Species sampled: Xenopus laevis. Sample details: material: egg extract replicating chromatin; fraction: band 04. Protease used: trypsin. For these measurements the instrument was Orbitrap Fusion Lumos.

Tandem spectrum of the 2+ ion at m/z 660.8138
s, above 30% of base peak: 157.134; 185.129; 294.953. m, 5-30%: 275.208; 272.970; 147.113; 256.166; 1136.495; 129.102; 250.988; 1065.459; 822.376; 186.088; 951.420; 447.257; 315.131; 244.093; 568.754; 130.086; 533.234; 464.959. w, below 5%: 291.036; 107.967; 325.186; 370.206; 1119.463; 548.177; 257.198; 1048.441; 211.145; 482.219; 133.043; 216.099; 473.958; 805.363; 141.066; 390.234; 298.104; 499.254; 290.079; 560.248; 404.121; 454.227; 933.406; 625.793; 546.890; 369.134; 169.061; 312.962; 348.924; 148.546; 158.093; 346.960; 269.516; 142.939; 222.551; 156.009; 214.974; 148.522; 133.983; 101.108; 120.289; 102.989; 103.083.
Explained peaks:
157.134 a(2)
185.129 b(2)
275.208 y(2)
147.113 y(1)
256.166 b(3)
1136.495 y(10)
129.102 y(1)-H2O
1065.459 y(9)
822.376 y(7)
186.088 int(AN)
951.420 y(8)
447.257 y(4)
315.131 int(ANE)
244.093 int(NE)
568.754 y(10)²⁺
130.086 y(1)-NH3
533.234 y(9)²⁺
370.206 b(4)
1119.463 y(10)-NH3
257.198 y(2)-H2O
1048.441 y(9)-NH3
482.219 b(5)-NH3
133.043 C(cam) immonium
216.099 int(SQ)
805.363 y(7)-NH3
390.234 y(3)
499.254 b(5)
290.079 int(EC(+57.02))
560.248 y(10)-NH3²⁺
404.121 int(NEC(+57.02))
933.406 y(8)-H2O
158.093 int(AN-CO)
101.108 K immonium
Putative peptide: ALANEC(+57.02)SQGDKK
Estimated confidence: 99%
Modified residues: carbamidomethylation on C6
Formula: C52H89N17O21S
Monoisotopic mass: 1319.6140 Da
Precursor error: -0.7 ppm